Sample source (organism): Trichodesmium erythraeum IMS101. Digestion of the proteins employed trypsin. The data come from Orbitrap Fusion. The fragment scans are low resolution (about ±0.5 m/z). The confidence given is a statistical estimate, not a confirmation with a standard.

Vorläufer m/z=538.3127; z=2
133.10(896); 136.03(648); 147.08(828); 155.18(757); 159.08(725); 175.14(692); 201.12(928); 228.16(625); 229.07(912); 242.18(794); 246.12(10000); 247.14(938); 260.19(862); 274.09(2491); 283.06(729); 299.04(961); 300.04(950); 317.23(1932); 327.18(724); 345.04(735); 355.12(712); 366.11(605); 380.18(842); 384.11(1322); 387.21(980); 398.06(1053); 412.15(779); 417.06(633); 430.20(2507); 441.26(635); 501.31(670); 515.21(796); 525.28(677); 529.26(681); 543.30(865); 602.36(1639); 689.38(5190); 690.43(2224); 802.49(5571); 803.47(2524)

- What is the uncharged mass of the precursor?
  (m/z − 1.00728) × 2 = 1074.611 Da.

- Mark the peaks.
  133.10 is a1 | 147.08 is y1 | 242.18 is y2-18 | 246.12 is a2 | 260.19 is y2 | 274.09 is b2 | 317.23 is y3 | 387.21 is b3 | 430.20 is y4 | 501.31 is y5 | 529.26 is prec-18^2 | 602.36 is y6 | 689.38 is y7 | 690.43 is y7+i | 802.49 is y8 | 803.47 is y8+i

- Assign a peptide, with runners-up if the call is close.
  C(cam)LISTALGIK (0.90); M(ox)VLELSIVR (0.05)

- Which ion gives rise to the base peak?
  That peak, m/z 246.12, is a2: the first 2 residues (CL), charge 1+, minus CO.

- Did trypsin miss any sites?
  Missed sites: 0.

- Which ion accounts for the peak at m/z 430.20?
  Ion y4 is the peak at m/z 430.20: the last 4 residues (LGIK), charge 1+.